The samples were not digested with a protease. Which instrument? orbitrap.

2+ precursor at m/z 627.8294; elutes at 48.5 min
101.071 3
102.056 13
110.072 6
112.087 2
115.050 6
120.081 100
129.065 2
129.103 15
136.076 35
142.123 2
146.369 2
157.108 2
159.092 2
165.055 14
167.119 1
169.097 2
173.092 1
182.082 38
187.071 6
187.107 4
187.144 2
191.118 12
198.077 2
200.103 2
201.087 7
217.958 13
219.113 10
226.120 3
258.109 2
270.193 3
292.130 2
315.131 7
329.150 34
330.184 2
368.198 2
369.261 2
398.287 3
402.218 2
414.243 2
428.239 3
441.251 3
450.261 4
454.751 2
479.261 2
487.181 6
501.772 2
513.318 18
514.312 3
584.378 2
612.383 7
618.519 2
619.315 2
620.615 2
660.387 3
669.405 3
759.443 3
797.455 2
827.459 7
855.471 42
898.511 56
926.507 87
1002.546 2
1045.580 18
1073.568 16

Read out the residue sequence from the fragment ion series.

In neutral form, the 2+ precursor at m/z 627.8294 has a mass of 1253.644 Da.

b series, reading in from the N-terminus, initial value a proton (1.007):
b2 270.193: +269.186 = a gap that fits L/I + R (order open)
b3 398.287: +128.094 = K
b4 513.318: +115.031 = D
b5 612.383: +99.065 = V
b6 669.405: +57.022 = G
b 855.471: +186.066 = a gap that fits W, or A + D, or E + G (order open)
b 926.507: +71.036 = A
b 1073.568: +147.061 = F
Gap between the last b ion and the whole peptide (MH+, less water): 163.07 = Y

Partial sequence: [269.186 Da]KDVG[186.066 Da]AFY.

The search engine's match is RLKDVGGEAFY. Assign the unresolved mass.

Gap 269.186 -> RL (269.185)
Gap 186.066 -> GE (186.064)
The whole peptide comes to 1253.640 Da, against 1253.644 measured.

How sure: very strong, 99%
Fragment assignments: 102.056 imm. E, 112.087 imm. R-NH3, 115.050 internal GG, 120.081 imm. F, 136.076 imm. Y, 173.092 internal EA-CO, 182.082 y1, 187.071 internal GE, 191.118 internal AF-CO, 201.087 internal EA, 219.113 internal AF, 258.109 internal GEA, 270.193 b2, 315.131 internal GGEA, 329.150 y2, 398.287 b3, 428.239 b8++, 454.751 b9-H2O++, 513.318 b4, 612.383 b5, 619.315 precursor-NH3++, 669.405 b6, 855.471 b8, 898.511 a9, 926.507 b9, 1045.580 a10, 1073.568 b10